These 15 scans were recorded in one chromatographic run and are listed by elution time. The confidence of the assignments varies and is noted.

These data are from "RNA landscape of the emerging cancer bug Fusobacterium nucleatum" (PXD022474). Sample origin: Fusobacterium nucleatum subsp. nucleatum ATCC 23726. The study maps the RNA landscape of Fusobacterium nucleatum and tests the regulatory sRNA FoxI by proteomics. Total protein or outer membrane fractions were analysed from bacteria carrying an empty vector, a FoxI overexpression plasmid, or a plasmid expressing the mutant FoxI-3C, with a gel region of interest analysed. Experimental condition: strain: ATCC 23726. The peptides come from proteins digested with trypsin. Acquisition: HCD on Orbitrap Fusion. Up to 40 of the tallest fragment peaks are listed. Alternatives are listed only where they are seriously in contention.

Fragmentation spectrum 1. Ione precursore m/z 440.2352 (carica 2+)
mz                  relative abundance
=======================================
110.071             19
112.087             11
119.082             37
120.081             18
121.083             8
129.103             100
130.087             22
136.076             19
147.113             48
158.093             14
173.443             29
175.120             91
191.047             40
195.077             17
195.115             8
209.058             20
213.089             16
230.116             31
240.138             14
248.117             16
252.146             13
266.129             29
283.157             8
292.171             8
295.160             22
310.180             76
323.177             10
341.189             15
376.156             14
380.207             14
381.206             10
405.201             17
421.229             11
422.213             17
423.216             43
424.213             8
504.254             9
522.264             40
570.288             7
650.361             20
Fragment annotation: 129.10 y1-H2O+, 130.09 y1-NH3+, 136.08 immonium Y, 147.11 y1+, 213.09 b2-NH3+, 230.12 b2+, 292.17 y2-H2O+, 310.18 y2+, 341.19 b3-NH3+, 376.16 internal PDY, 381.21 y6-NH3++, 504.25 y4-H2O+, 522.26 y4+, 570.29 b5+, 650.36 y5+
Sequence: TQKPDYK
Confidence: 70%
Observed mass: 878.456 Da

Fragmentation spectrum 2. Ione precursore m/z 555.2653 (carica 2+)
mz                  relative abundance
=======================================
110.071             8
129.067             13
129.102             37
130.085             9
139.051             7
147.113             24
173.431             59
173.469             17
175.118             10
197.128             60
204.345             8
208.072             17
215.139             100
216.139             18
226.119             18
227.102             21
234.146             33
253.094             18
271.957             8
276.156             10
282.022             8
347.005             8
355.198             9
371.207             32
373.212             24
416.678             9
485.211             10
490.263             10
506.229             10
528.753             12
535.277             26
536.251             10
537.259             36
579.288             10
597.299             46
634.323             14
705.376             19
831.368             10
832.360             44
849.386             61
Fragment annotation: none
Sequence: no reliable match
Observed mass: 1108.516 Da

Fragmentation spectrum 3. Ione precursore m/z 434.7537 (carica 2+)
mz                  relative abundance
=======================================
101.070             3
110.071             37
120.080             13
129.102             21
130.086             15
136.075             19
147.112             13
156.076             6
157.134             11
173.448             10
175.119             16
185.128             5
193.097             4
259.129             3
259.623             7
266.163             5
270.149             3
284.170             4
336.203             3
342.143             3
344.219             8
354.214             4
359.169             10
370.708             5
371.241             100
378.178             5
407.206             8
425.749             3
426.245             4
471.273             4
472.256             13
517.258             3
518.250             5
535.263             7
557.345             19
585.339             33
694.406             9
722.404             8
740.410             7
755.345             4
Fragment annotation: 110.07 immonium H, 129.10 y1-H2O+, 130.09 y1-NH3+, 147.11 y1+, 266.16 y2-H2O+, 284.17 y2+, 342.14 b3-NH3+, 359.17 b3+, 425.75 precursor-H2O++, 426.25 precursor-NH3++, 472.26 b4+, 557.35 a5+, 585.34 b5+, 694.41 a6+, 722.40 b6+
Sequence: SRDILHK
Confidence: 60%
Observed mass: 867.493 Da

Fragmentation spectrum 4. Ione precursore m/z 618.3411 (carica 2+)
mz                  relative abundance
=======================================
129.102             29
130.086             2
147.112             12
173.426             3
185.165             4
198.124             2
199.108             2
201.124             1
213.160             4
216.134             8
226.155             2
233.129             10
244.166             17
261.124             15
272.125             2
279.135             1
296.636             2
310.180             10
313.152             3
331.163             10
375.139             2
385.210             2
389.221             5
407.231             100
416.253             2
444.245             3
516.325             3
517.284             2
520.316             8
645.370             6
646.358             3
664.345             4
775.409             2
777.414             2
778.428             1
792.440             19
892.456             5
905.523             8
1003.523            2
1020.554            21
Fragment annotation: 129.10 y1-H2O+, 130.09 y1-NH3+, 147.11 y1+, 198.12 b2-H2O+, 199.11 b2-NH3+, 216.13 b2+, 313.15 b3-H2O+, 331.16 b3+, 416.25 a4+, 444.25 b4+, 516.33 y4+, 645.37 y5+, 775.41 y6-NH3+, 792.44 y6+, 905.52 y7+, 1003.52 y8-NH3+, 1020.55 y8+
Sequence: SKDIFENVRK
Confidence: 99%
Observed mass: 1234.668 Da

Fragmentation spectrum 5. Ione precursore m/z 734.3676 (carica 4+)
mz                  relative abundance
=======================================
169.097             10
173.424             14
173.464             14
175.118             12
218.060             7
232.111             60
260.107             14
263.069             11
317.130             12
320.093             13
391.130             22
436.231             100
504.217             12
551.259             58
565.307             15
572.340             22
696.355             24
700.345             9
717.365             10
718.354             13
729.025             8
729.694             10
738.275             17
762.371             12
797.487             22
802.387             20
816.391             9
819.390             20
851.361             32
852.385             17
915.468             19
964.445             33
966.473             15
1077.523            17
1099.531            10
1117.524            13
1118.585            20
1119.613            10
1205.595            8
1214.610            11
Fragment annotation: 232.11 a2+, 260.11 b2+, 317.13 b3+, 572.34 y5+, 797.49 y7+
Sequence: C(cam)VGC(cam)GVELQNTDKNLQGYTPKPINTK
Confidence: 60%
Observed mass: 2933.441 Da
Another precursor seems to contribute: M(ox)DGAIILNDDC(cam)SK, 2+, precursor 734.33. Ions: 263.07 b2+, 320.09 b3+, 391.13 b4+, 738.28 y6+, 851.36 y7+, 964.45 y8+, 1077.52 y9+

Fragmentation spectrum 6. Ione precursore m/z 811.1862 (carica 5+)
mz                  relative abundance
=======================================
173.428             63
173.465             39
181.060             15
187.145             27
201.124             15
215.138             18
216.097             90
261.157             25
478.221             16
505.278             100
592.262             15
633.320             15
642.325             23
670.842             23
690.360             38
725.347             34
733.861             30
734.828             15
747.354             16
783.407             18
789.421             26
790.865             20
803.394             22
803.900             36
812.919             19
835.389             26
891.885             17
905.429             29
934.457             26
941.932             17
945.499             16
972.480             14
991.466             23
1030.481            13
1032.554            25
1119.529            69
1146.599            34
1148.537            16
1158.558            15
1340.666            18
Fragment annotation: 216.10 b2+, 478.22 y8-NH3++, 633.32 y5+, 891.89 y15++, 972.48 y8+, 1148.54 y20++
Sequence: SQVTLAYDENGKVDHVDSIVVSVQHDEDTTHDEIEK
Confidence: 60%
Observed mass: 4050.895 Da

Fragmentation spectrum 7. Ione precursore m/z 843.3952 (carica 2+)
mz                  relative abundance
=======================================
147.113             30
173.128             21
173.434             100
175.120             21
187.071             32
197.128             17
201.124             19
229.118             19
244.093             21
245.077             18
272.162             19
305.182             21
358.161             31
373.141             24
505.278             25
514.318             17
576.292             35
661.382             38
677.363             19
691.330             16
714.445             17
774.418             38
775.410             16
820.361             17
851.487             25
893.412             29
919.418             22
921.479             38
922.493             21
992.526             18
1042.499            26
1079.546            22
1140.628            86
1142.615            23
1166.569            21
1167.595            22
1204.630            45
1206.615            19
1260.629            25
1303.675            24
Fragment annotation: 147.11 y1+, 187.07 b2+, 244.09 b3+, 272.16 internal IAS, 305.18 y3+, 373.14 b4+, 774.42 y8+, 921.48 y9+, 992.53 y10+, 1079.55 y11+, 1166.57 y12+
Sequence: ADGEFSSAFGANNIASK
Confidence: 99%
Observed mass: 1684.776 Da

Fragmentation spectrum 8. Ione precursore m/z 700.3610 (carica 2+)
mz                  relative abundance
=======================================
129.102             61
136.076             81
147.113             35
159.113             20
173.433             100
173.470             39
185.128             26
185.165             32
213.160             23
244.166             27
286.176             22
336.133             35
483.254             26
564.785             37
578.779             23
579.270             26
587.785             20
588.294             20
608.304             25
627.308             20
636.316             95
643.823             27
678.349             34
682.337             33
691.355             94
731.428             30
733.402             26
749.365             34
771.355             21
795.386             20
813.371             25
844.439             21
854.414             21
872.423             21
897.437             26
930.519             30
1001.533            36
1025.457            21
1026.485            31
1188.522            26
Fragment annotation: none
Sequence: unassigned
Observed mass: 1398.707 Da

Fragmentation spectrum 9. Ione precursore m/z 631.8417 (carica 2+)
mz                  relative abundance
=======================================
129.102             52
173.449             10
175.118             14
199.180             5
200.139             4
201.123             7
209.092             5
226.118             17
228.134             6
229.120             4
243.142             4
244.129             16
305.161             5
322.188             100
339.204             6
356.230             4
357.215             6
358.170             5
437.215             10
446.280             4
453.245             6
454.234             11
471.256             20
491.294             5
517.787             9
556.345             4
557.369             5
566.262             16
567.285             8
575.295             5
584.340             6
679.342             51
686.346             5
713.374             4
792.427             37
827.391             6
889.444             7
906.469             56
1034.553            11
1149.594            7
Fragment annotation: 175.12 y1+, 200.14 internal NI-CO, 201.12 a2+, 228.13 internal NI, 229.12 b2+, 244.13 internal DK, 305.16 y2-NH3+, 322.19 y2+, 339.20 b3-H2O+, 356.23 internal KNI, 357.22 b3+, 358.17 internal DKN, 437.22 y3+, 453.25 b4-H2O+, 454.23 b4-NH3+, 471.26 b4+, 517.79 y8++, 556.35 a5+, 566.26 y4+, 575.30 y9++, 584.34 b5+, 679.34 y5+, 792.43 y6+, 889.44 y7-NH3+, 906.47 y7+, 1034.55 y8+, 1149.59 y9+
Sequence: IDKNILEDFR
Confidence: 99%
Observed mass: 1261.669 Da

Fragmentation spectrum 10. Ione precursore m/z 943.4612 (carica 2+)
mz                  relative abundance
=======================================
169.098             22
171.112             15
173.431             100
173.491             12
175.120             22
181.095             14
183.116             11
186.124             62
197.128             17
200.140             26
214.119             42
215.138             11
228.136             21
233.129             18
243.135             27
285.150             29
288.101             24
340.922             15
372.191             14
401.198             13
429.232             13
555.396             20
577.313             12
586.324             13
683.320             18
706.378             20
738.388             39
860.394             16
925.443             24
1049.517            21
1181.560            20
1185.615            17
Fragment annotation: none
Sequence: no confident match
Observed mass: 1884.908 Da

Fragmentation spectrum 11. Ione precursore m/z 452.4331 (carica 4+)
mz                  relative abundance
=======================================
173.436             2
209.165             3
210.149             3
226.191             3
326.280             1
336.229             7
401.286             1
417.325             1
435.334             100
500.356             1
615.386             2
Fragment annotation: none
Sequence: unassigned
Observed mass: 1805.703 Da

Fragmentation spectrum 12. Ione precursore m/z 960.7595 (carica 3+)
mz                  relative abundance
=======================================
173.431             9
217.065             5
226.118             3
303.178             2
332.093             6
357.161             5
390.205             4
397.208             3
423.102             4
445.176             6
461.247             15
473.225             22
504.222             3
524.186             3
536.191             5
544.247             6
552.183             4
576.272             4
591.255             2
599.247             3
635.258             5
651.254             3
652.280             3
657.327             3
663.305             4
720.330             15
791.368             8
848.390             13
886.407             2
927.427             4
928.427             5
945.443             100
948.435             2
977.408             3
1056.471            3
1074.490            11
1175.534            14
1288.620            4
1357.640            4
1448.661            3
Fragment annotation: none
Sequence: unassigned
Observed mass: 2879.257 Da

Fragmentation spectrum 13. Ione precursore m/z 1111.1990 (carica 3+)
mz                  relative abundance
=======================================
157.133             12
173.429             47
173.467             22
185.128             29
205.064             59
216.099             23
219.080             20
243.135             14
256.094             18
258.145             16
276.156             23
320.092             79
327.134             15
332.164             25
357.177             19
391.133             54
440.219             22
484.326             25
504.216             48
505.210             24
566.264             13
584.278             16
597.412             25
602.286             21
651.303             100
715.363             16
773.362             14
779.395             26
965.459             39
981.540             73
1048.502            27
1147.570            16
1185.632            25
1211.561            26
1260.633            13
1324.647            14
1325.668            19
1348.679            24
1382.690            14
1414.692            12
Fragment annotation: none
Sequence: unassigned
Observed mass: 3330.575 Da

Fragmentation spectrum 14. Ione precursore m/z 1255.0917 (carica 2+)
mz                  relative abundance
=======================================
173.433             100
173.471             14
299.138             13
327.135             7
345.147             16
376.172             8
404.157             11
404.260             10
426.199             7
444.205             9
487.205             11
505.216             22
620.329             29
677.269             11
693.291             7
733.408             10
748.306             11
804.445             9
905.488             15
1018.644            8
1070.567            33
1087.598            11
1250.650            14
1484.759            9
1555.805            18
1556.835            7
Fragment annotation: none
Sequence: unidentified
Observed mass: 2508.169 Da

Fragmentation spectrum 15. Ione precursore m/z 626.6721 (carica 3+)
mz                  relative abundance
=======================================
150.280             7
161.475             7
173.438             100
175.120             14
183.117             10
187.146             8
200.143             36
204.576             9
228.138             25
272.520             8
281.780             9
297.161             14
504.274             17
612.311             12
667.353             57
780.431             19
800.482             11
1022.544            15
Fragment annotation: 175.12 y1+, 200.14 a2+, 228.14 b2+, 297.16 b3-H2O+, 504.27 y4+, 612.31 b6-H2O+, 667.35 y5+, 780.43 y6+, 1022.54 y8+
Sequence: NLSVSEILNQIYTVER
Confidence: 90%
Observed mass: 1876.994 Da